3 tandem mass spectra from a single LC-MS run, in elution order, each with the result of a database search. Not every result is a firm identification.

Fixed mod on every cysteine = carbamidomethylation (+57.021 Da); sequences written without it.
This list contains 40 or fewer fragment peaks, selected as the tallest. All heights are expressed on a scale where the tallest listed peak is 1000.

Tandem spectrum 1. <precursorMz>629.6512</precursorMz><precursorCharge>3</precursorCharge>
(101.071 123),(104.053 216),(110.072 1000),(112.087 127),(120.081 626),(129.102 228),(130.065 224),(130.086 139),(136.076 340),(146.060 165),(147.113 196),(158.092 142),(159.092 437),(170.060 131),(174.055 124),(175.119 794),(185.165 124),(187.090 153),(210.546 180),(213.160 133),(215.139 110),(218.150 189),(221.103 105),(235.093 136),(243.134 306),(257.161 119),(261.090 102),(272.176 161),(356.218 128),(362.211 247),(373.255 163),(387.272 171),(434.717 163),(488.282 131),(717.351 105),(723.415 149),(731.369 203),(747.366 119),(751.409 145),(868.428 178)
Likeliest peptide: TSGMILINGVDSNNPQAR
Reliability: 30%
Other candidates: RYHGLKQQAETDGNAAK 10%; anything else 60%
Matched peaks (best match): y(1) 175.119 | y(1)-NH3 158.092 | immonium Q 101.071 | immonium M 104.053 | immonium R-NH3 112.087

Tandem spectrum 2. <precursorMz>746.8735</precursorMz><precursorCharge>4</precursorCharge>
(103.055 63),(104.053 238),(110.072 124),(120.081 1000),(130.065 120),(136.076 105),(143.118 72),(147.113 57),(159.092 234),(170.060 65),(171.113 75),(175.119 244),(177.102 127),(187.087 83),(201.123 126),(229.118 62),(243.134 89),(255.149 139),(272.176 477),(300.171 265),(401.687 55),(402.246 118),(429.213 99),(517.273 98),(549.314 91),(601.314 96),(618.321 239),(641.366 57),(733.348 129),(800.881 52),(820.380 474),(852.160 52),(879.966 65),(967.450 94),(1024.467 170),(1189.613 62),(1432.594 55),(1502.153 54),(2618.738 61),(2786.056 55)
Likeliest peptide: WIEVLGAGILHPQVMANMGFSDTDNIR
Reliability: 90%
Molecular formula: C132H206N36O39S2 | Error: -1.2 ppm | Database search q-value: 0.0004 | Order not shown by the fragments: W1-I2, V4-L5, G6-M18, N25-I26
Matched peaks: y(1) 175.119 | y(3) 402.246 | y(4) 517.273 | y(5) 618.321 | y(6) 733.348 | y(7) 820.380 | y(8) 967.450 | y(9) 1024.467 | b(2) 300.171 | b(3) 429.213 | b(5) 641.366 | y(7)-H2O²⁺ 401.687 | a(2) 272.176 | int(LG-CO) 143.118 | int(LG) 171.113 | int(EV-CO) 201.123 | int(EV) 229.118 | int(IE) 243.134 | immonium M 104.053 | immonium H 110.072 | immonium F 120.081 | immonium W 159.092

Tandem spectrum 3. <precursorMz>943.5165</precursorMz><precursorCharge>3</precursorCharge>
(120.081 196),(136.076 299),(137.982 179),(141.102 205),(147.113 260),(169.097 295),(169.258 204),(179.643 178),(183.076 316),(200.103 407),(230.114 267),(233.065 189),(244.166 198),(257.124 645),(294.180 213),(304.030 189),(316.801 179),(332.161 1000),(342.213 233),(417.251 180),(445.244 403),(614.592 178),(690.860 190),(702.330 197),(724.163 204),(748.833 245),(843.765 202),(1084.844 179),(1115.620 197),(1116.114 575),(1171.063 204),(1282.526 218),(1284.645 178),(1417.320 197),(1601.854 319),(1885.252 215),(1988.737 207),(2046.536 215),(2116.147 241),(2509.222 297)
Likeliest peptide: AQGLTQPAYLIAGLDVVADHLVFAAFK
Reliability: 60%
Other candidates: anything else 40%
Matched peaks: y(1) 147.113 | y(2) 294.180 | y(15) 1601.854 | y(21)²⁺ 1115.620 | b(2) 200.103 | b(3) 257.124 | y(20)-NH3 2116.147 | b(2)-NH3 183.076 | int(PAY) 332.161 | int(PAYL) 445.244 | immonium F 120.081 | immonium Y 136.076

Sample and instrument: Protein cleavage by trypsin. Mass spectrometer: Q Exactive.